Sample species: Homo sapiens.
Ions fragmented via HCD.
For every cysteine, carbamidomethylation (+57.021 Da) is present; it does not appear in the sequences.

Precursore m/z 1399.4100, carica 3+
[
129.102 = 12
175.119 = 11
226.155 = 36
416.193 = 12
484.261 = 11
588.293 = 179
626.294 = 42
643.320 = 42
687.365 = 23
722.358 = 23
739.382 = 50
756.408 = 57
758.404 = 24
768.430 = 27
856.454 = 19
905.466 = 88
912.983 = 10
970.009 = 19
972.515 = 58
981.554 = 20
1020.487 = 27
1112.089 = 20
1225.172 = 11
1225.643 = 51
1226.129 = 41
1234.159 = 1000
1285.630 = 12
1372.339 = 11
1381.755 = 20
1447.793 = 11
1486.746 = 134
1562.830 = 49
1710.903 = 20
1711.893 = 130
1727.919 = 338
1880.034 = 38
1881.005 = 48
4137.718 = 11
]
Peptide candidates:
  [Acetyl]-LNPRLTLSCEEFVKIMGNLNLPKPQQIDFAVPANMR (fairly high, 90%)
Molecular formula: C186H303N51O53S3; Monoisotopic mass: 4195.1744 Da; Precursor error: +8.0 ppm; Explained intensity: 66%; Protein's organism: Homo sapiens; Neutral mass: 4195.208 Da; Residues whose order the peaks leave open: L1-K14, I15-M16, G17-L19, P22-K23, P24-I27, P32-M35
Fragment annotation: 175.12 -> y1 | 226.16 -> int(PK) | 416.19 -> int(IMGN) | 588.29 -> y5 | 687.37 -> y6 | 758.40 -> y7 | 856.45 -> y15^2+ | 905.47 -> y8 | 912.98 -> y16^2+ | 970.01 -> y17^2+ | 1020.49 -> y9 | 1112.09 -> y20^2+ | 1225.64 -> y22-17^2+ | 1234.16 -> y22^2+ | 1486.75 -> y13 | 1710.90 -> b29-18^2+ | 1711.89 -> y15